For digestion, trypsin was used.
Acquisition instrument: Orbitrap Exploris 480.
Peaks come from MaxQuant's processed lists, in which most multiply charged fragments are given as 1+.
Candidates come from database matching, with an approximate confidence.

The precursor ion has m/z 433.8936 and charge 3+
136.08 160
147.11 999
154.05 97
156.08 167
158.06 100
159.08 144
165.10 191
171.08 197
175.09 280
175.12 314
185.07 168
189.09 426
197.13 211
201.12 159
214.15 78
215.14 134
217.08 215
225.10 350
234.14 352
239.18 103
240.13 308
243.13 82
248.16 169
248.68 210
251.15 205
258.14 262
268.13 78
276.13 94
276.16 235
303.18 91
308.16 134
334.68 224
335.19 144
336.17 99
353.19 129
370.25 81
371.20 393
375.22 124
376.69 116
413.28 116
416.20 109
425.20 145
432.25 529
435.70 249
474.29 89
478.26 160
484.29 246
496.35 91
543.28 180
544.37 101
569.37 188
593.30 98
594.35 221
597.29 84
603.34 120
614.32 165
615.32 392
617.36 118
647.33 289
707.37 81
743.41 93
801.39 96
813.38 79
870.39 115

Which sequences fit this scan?
KQLEDW(ox)LHSK (0.90)

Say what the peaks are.
147.11 = y1, 234.14 = y2, 240.13 = b2-NH3, 334.68 = y5-H2O++, 353.19 = y3-H2O, 370.25 = b3, 371.20 = y3, 484.29 = y4, 597.29 = b5-NH3, 614.32 = b5, 801.39 = y6

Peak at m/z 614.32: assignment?
Peak m/z 614.32 -> b5: the first 5 residues (KQLED), charge 1+.